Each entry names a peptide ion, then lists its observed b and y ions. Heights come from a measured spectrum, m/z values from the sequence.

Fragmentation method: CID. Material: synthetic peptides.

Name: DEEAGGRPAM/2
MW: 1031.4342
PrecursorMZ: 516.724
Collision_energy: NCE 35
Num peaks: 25
150.058 2 y(1)+
221.095 1 y(2)+
245.077 34 b(2)+
266.139 1 y(5)++
294.650 2 y(6)++
318.148 38 y(3)+
330.168 1 y(7)++
358.154 1 b(7)++
374.119 35 b(3)+
394.690 10 y(8)++
406.680 2 b(8)++
442.199 9 b(9)++
445.157 49 b(4)+
459.211 2 y(9)++
474.249 8 y(4)+
502.178 16 b(5)+
531.271 28 y(5)+
559.199 4 b(6)+
588.292 100 y(6)+
659.329 60 y(7)+
715.301 51 b(7)+
788.372 31 y(8)+
812.353 1 b(8)+
883.390 10 b(9)+
917.415 1 y(9)+

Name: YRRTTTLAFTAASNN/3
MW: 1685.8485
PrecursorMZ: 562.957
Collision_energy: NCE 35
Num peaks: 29
247.104 6 y(2)+
289.164 1 b(4)++
320.172 1 b(2)+
334.136 9 y(3)+
390.212 1 b(6)++
405.173 6 y(4)+
446.754 5 b(7)++
476.210 4 y(5)+
476.273 4 b(3)+
482.272 7 b(8)++
555.806 5 b(9)++
577.258 3 y(6)+
577.320 3 b(4)+
606.330 24 b(10)++
641.849 38 b(11)++
677.367 92 b(12)++
678.368 100 b(5)+
684.349 1 y(13)++
720.883 44 b(13)++
724.326 3 y(7)+
762.400 1 y(14)++
777.905 96 b(14)++
795.363 1 y(8)+
892.500 1 b(7)+
908.447 1 y(9)+
963.537 1 b(8)+
1009.495 1 y(10)+
1110.543 1 y(11)+
1110.605 1 b(9)+

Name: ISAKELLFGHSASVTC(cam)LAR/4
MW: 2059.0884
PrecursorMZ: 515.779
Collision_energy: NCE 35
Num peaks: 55
175.119 6 y(1)+
180.124 2 y(3)++
200.631 1 b(4)++
201.123 5 b(2)+
246.156 17 y(2)+
260.139 16 y(4)++
265.153 1 b(5)++
272.160 4 b(3)+
310.663 36 y(5)++
321.695 1 b(6)++
359.240 41 y(3)+
360.197 9 y(6)++
366.210 4 b(10)+++
367.854 3 y(10)+++
378.237 8 b(7)++
395.221 2 b(11)+++
400.255 5 b(4)+
418.900 5 b(12)+++
435.884 5 y(12)+++
439.232 5 y(8)++
447.910 5 b(13)+++
451.771 6 b(8)++
473.578 39 y(13)+++
480.282 13 b(9)++
480.933 15 b(14)+++
482.748 16 y(9)++
511.273 1 y(14)+++
529.298 3 b(5)+
548.811 3 b(10)++
551.277 2 y(10)++
554.287 3 y(15)+++
579.788 6 y(11)++
592.327 4 b(11)++
605.654 9 b(17)+++
620.318 29 y(5)+
620.665 29 y(17)+++
627.846 6 b(12)++
642.382 11 b(6)+
653.322 12 y(12)++
671.362 35 b(13)++
709.864 5 y(13)++
719.387 1 y(6)+
720.896 100 b(14)++
755.466 5 b(7)+
766.406 1 y(14)++
771.420 26 b(15)++
806.419 5 y(7)+
851.435 14 b(16)++
877.456 1 y(8)+
902.535 2 b(8)+
930.493 1 y(17)++
943.496 1 b(18)++
959.556 1 b(9)+
1096.615 1 b(10)+
1341.716 1 b(13)+

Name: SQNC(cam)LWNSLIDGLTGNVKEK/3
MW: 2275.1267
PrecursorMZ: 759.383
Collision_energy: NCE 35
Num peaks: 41
216.098 4 b(2)+
252.163 1 y(4)++
276.155 1 y(2)+
309.184 1 y(5)++
330.141 4 b(3)+
337.695 1 y(6)++
388.219 4 y(7)++
404.250 2 y(3)+
444.761 2 y(8)++
473.272 7 y(9)++
490.171 6 b(4)+
503.319 1 y(4)+
530.785 4 y(10)++
587.327 5 y(11)++
603.255 8 b(5)+
617.362 2 y(5)+
643.869 5 y(12)++
674.383 16 y(6)+
687.385 33 y(13)++
744.407 44 y(14)++
775.431 6 y(7)+
789.335 5 b(6)+
837.446 100 y(15)++
888.515 3 y(8)+
893.989 51 y(16)++
903.378 3 b(7)+
945.536 11 y(9)+
990.410 2 b(8)+
1060.563 5 y(10)+
1103.494 1 b(9)+
1173.647 2 y(11)+
1216.578 1 b(10)+
1286.731 1 y(12)+
1331.605 1 b(11)+
1373.763 1 y(13)+
1388.626 1 b(12)+
1487.806 1 y(14)+
1501.710 1 b(13)+
1773.823 1 b(16)+
1786.970 1 y(16)+
1872.891 1 b(17)+

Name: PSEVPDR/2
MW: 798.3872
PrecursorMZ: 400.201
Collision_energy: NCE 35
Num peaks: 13
175.119 48 y(1)+
185.092 38 b(2)+
290.146 3 y(2)+
308.158 2 y(5)++
314.135 33 b(3)+
351.674 8 y(6)++
387.199 100 y(3)+
413.203 39 b(4)+
486.267 54 y(4)+
510.256 3 b(5)+
615.310 100 y(5)+
625.283 24 b(6)+
702.342 76 y(6)+

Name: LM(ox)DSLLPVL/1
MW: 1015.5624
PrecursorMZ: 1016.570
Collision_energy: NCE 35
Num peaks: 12
328.223 3 y(3)+
376.154 9 b(3)+
441.307 8 y(4)+
463.186 1 b(4)+
554.391 1 y(5)+
576.270 11 b(5)+
641.423 1 y(6)+
689.354 79 b(6)+
756.450 1 y(7)+
786.407 21 b(7)+
885.475 100 b(8)+
903.486 1 y(8)+

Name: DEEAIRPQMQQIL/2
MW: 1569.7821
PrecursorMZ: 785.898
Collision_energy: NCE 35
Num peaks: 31
245.077 3 b(2)+
245.186 3 y(2)+
373.245 3 y(3)+
374.119 3 b(3)+
406.201 1 b(7)++
445.157 7 b(4)+
470.230 8 b(8)++
501.303 4 y(4)+
507.282 3 y(8)++
535.750 2 b(9)++
558.241 13 b(5)+
599.342 6 y(10)++
599.780 6 b(10)++
632.344 4 y(5)+
663.809 47 b(11)++
663.864 47 y(11)++
714.342 29 b(6)+
720.351 100 b(12)++
728.385 36 y(12)++
760.402 4 y(6)+
811.394 1 b(7)+
857.455 21 y(7)+
939.453 7 b(8)+
1013.556 19 y(8)+
1070.494 9 b(9)+
1126.640 3 y(9)+
1197.677 2 y(10)+
1198.552 9 b(10)+
1326.611 8 b(11)+
1326.720 8 y(11)+
1439.695 1 b(12)+

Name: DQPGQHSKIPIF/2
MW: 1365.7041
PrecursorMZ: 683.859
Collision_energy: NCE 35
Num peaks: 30
244.093 6 b(2)+
279.170 2 y(2)+
332.146 1 b(6)++
341.146 1 b(3)+
375.662 1 b(7)++
376.223 44 y(3)+
398.167 1 b(4)+
421.250 1 y(7)++
439.709 1 b(8)++
485.279 1 y(8)++
489.307 7 y(4)+
496.251 3 b(9)++
513.790 1 y(9)++
526.226 2 b(5)+
544.778 11 b(10)++
562.317 100 y(10)++
601.320 42 b(11)++
617.402 47 y(5)+
626.346 16 y(11)++
663.284 4 b(6)+
704.434 5 y(6)+
750.317 3 b(7)+
841.493 8 y(7)+
878.411 9 b(8)+
969.552 1 y(8)+
991.496 71 b(9)+
1026.573 1 y(9)+
1088.548 1 b(10)+
1123.626 10 y(10)+
1201.632 1 b(11)+

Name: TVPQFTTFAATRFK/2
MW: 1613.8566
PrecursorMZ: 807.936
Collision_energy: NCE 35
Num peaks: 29
294.181 1 y(2)+
298.176 2 b(3)+
426.235 1 b(4)+
450.282 1 y(3)+
471.264 1 y(8)++
551.330 2 y(4)+
573.303 1 b(5)+
595.322 1 y(10)++
622.367 2 y(5)+
659.351 2 y(11)++
661.349 1 b(12)++
674.351 1 b(6)+
693.404 4 y(6)+
707.878 100 y(12)++
734.883 2 b(13)++
757.412 2 y(13)++
840.473 2 y(7)+
922.467 1 b(8)+
941.520 2 y(8)+
993.504 1 b(9)+
1042.568 2 y(9)+
1064.541 1 b(10)+
1165.589 1 b(11)+
1189.636 2 y(10)+
1317.695 1 y(11)+
1321.690 1 b(12)+
1414.748 3 y(12)+
1468.758 1 b(13)+
1513.816 1 y(13)+

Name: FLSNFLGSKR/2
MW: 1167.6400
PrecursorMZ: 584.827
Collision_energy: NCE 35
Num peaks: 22
175.119 8 y(1)+
261.160 22 b(2)+
303.214 5 y(2)+
348.192 11 b(3)+
354.214 5 y(6)++
390.246 9 y(3)+
411.235 12 y(7)++
447.267 49 y(4)+
454.751 95 y(8)++
462.235 13 b(4)+
497.771 4 b(9)++
511.293 39 y(9)++
560.352 55 y(5)+
609.303 10 b(5)+
707.420 28 y(6)+
722.387 6 b(6)+
779.409 2 b(7)+
821.463 25 y(7)+
866.441 2 b(8)+
908.495 100 y(8)+
994.536 5 b(9)+
1021.579 10 y(9)+

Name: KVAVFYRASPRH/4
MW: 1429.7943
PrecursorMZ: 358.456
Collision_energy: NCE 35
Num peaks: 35
137.082 1 y(3)+++
150.108 1 b(3)++
156.077 23 y(1)+
166.092 1 y(4)+++
205.119 3 y(3)++
228.171 1 b(2)+
241.805 1 y(6)+++
273.176 1 b(5)++
284.154 1 y(5)++
288.841 1 b(7)+++
296.160 2 y(7)+++
299.208 5 b(3)+
312.178 2 y(2)+
341.531 4 b(9)+++
345.182 19 y(8)+++
362.204 1 y(6)++
373.882 2 b(10)+++
378.205 10 y(9)+++
398.276 16 b(4)+
401.884 14 y(10)+++
409.231 9 y(3)+
425.916 11 b(11)+++
434.907 28 y(11)+++
443.736 42 y(7)++
468.277 3 b(8)++
496.263 1 y(4)+
511.793 1 b(9)++
517.270 100 y(8)++
545.345 1 b(5)+
560.319 1 b(10)++
566.804 56 y(9)++
567.300 50 y(5)+
602.323 16 y(10)++
638.370 1 b(11)++
708.408 1 b(6)+

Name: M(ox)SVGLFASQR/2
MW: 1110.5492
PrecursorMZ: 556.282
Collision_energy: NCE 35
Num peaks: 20
175.119 2 y(1)+
235.075 21 b(2)+
303.178 5 y(2)+
304.661 1 y(5)++
334.143 37 b(3)+
361.203 1 y(6)++
390.210 26 y(3)+
391.165 8 b(4)+
439.248 4 y(8)++
461.247 31 y(4)+
504.249 14 b(5)+
608.315 63 y(5)+
651.317 9 b(6)+
721.399 13 y(6)+
722.354 13 b(7)+
778.421 100 y(7)+
809.386 2 b(8)+
877.489 23 y(8)+
937.445 3 b(9)+
964.521 3 y(9)+

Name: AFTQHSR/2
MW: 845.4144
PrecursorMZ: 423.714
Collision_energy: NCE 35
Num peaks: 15
175.119 12 y(1)+
219.113 26 b(2)+
262.151 29 y(2)+
264.138 2 y(4)++
293.143 2 b(5)++
314.662 99 y(5)++
320.160 14 b(3)+
388.196 47 y(6)++
399.210 53 y(3)+
448.219 3 b(4)+
527.268 39 y(4)+
585.278 14 b(5)+
628.316 100 y(5)+
672.310 8 b(6)+
775.385 1 y(6)+

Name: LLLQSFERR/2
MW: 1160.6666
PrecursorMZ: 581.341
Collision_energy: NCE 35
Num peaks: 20
175.119 28 y(1)+
227.175 40 b(2)+
304.169 1 y(4)++
331.220 100 y(2)+
340.259 11 b(3)+
347.685 3 y(5)++
411.714 7 y(6)++
460.263 14 y(3)+
468.257 61 y(7)++
468.318 61 b(4)+
494.285 3 b(8)++
524.799 11 y(8)++
555.350 9 b(5)+
607.331 5 y(4)+
694.363 23 y(5)+
702.419 9 b(6)+
822.422 8 y(6)+
831.461 17 b(7)+
935.506 7 y(7)+
987.562 53 b(8)+